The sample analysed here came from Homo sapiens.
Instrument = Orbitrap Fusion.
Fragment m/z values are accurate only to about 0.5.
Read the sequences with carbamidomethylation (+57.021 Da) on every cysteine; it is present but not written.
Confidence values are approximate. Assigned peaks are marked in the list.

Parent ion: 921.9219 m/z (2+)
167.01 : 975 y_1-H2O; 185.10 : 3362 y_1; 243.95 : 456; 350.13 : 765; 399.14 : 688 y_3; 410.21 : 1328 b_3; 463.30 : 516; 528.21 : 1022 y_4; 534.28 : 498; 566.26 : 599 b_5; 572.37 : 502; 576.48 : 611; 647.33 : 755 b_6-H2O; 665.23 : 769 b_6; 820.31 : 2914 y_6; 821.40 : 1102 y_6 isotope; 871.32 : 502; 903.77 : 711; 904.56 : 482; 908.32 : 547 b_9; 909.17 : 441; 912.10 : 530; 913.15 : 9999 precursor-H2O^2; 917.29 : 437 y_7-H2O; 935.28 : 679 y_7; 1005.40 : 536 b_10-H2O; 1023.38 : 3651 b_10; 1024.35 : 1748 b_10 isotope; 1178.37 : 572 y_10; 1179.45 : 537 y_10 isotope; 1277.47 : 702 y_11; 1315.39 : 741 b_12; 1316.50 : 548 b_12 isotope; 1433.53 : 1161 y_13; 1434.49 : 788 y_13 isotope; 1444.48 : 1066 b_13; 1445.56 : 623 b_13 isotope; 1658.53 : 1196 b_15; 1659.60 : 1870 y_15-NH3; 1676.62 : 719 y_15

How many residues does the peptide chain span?
Peptide length = 16 residues.

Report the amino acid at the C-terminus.
Arginine (R).

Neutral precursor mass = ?
The m/z less the proton mass (1.00728), all multiplied by 2, is 1841.829 Da.

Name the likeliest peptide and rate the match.
R(+10.01)NEGVVGGEDYEEVDR(+10.01), probability 99%

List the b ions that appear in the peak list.
b3, b5, b6, b9, b10, b12, b13 and b15.

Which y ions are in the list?
y1, y3, y4, y6, y7, y10, y11, y13 and y15.